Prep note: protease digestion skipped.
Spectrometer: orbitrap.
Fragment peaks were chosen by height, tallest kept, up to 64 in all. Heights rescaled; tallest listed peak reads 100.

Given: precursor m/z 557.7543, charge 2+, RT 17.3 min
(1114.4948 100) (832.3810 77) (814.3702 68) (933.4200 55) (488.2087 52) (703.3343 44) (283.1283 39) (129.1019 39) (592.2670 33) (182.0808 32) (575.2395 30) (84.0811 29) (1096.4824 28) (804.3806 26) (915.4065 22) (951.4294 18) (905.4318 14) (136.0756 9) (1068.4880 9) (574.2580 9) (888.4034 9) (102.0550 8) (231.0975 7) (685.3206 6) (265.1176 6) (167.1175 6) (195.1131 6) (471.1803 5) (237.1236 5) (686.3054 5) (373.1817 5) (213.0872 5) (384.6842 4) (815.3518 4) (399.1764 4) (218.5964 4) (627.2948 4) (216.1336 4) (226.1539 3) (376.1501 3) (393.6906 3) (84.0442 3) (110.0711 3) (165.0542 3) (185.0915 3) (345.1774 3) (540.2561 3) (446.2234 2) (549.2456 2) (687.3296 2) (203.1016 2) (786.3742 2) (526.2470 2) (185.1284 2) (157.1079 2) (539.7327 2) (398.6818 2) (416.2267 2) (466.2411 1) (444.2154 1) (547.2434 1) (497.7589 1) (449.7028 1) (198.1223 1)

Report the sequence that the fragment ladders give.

In neutral form, the 2+ precursor at m/z 557.7543 has a mass of 1113.494 Da.

y series, read from the C-terminus, beginning at water plus a proton (19.018):
y1 182.0808: +163.0630 = Y
y2 283.1283: +101.0475 = T
y 627.2948: +344.1665 = a gap (residues unknown)
From the last y ion up to MH+: 487.21 = a gap (residues unknown)

b-ion ladder, read starting at the N-terminus, from a single proton (1.007):
b 373.1817: +372.1744 = a mass that would fit W + W
b 488.2087: +115.0270 = D
b 575.2395: +87.0308 = S
b 703.3343: +128.0948 = K
b 832.3810: +129.0467 = E
b 933.4200: +101.0390 = T
Subtract the last b ion from the whole peptide (MH+, less water): 163.07 = Y

Partial sequence: <gap 372.1744>DSKETY.

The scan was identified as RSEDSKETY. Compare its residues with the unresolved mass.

Gap 372.1744 -> RSE (372.176)
The peptide's calculated mass is 1113.494 Da.

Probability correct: 0.99
Assignments: 84.0442: imm. E-H2O, 84.0811: imm. K-NH3, 102.0550: imm. E, 136.0756: imm. Y, 182.0808: y_1, 198.1223: internal SK-H2O, 203.1016: internal ET-CO, 213.0872: internal ET-H2O, 216.1336: internal SK, 231.0975: internal ET, 265.1176: y_2-H2O, 283.1283: y_2, 345.1774: internal SKE, 373.1817: b_3, 446.2234: internal SKET, 471.1803: b_4-NH3, 488.2087: b_4, 547.2434: a_5, 549.2456: precursor-NH3²⁺, 575.2395: b_5, 627.2948: y_5, 685.3206: b_6-H2O, 686.3054: b_6-NH3, 703.3343: b_6, 804.3806: a_7, 814.3702: b_7-H2O, 815.3518: b_7-NH3, 832.3810: b_7, 905.4318: a_8, 915.4065: b_8-H2O, 933.4200: b_8, 1114.4948: precursor